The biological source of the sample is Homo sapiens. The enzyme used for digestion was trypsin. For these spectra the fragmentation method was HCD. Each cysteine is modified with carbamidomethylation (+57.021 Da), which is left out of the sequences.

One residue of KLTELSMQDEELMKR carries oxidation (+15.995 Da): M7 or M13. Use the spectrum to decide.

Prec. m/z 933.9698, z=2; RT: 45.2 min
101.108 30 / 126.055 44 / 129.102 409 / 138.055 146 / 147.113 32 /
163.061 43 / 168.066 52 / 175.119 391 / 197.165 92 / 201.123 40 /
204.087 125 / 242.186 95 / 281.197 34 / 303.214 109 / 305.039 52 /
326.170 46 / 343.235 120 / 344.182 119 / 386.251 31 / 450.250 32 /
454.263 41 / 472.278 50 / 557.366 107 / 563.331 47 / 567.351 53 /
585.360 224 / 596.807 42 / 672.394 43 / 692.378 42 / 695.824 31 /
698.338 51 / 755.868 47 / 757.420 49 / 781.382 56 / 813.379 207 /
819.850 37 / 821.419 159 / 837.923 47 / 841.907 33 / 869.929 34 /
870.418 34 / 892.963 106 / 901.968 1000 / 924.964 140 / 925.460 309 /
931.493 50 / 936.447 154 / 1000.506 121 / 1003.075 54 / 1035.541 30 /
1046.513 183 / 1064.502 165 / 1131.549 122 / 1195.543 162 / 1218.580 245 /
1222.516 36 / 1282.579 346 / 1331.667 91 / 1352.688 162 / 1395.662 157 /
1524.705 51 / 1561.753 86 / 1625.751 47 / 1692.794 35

Fits M13, not M7: y(6) at 821.419, b(9) at 1046.513 and y(8) at 1064.502. The position is M13, as in KLTELSMQDEELM(ox)KR.

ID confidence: 0.99
Matched peaks:
  101.108 a(1)
  175.119 y(1)
  201.123 internal LS
  242.186 b(2)
  303.214 y(2)
  326.170 internal LTE-H2O
  343.235 b(3)
  344.182 internal LTE
  386.251 y(3)-CH4SO
  450.250 y(3)
  454.263 b(4)-H2O
  472.278 b(4)
  557.366 a(5)
  563.331 y(4)
  567.351 b(5)-H2O
  585.360 b(5)
  672.394 b(6)
  692.378 y(5)
  698.338 y(11) 2+
  757.420 y(6)-CH4SO
  781.382 y(13)-CH4SO 2+
  813.379 y(13) 2+
  821.419 y(6)
  837.923 y(14)-CH4SO 2+
  869.929 y(14) 2+
  901.968 prec-CH4SO 2+
  924.964 prec-H2O 2+
  925.460 prec-NH3 2+
  931.493 b(8)
  936.447 y(7)
  1000.506 y(8)-CH4SO
  1046.513 b(9)
  1064.502 y(8)
  1131.549 y(9)-CH4SO
  1195.543 y(9)
  1218.580 y(10)-CH4SO
  1282.579 y(10)
  1331.667 y(11)-CH4SO
  1395.662 y(11)
  1524.705 y(12)
  1561.753 y(13)-CH4SO
  1625.751 y(13)